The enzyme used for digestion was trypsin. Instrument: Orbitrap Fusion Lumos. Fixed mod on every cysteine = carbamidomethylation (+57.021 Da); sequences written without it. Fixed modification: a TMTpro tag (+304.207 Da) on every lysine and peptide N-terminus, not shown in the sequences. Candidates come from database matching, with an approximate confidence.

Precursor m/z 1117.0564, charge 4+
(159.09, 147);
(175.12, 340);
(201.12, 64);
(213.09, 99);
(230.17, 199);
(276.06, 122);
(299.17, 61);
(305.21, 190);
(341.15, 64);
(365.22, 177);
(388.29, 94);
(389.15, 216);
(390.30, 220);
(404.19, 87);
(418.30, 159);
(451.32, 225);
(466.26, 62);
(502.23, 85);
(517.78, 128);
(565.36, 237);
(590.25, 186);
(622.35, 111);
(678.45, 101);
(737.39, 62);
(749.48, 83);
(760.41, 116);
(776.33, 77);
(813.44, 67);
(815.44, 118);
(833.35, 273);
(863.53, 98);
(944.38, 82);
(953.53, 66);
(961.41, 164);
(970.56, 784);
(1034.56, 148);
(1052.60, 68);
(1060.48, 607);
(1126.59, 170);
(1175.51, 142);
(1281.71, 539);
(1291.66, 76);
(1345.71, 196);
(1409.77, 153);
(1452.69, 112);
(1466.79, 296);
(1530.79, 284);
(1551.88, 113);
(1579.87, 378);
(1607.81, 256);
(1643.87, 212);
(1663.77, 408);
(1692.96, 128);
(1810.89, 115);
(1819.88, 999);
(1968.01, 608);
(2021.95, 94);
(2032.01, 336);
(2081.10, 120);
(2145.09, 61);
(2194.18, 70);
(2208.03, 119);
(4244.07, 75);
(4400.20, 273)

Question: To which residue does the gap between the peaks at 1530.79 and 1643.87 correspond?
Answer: The spacing of 113.08 matches leucine or isoleucine (L/I), whose residue mass is 113.08.

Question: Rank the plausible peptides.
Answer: IM[+15.9949]RPTDVPDQGLLCDLLWSDPDKDVQGWGENDR (0.99)

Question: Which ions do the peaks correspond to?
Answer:
mz,ion
175.12,y1 +R
404.19,y3 +ND
590.25,y5 +GE
776.33,y6 +W
833.35,y7 +G
961.41,y8 +Q
1060.48,y9 +V
1175.51,y10 +D
1607.81,y11 +K
1819.88,y13 +PD
2021.95,y15 +SD
2208.03,y16 +W
418.30,b1 +I
1034.56,b6
517.78,b6^2+
1345.71,b9 +VPD
737.39,b10^2+ +Q
1530.79,b11 +G
1643.87,b12 +L
2032.01,b15 +LCD
2145.09,b16 +L
944.38,y8-NH3
970.56,b6-CH4SO
1281.71,b9-CH4SO
1409.77,b10-CH4SO
1466.79,b11-CH4SO
1579.87,b12-CH4SO
813.44,b12-H2O^2+
1692.96,b13-CH4SO
1968.01,b15-CH4SO
2081.10,b16-CH4SO
2194.18,b17-CH4SO
390.30,a1
213.09,internal PD
276.06,internal CD
299.17,internal QGL
341.15,internal PDQ
389.15,internal LCD
502.23,internal LLCD
760.41,internal DPDK
159.09,imm. W
305.21,tag ion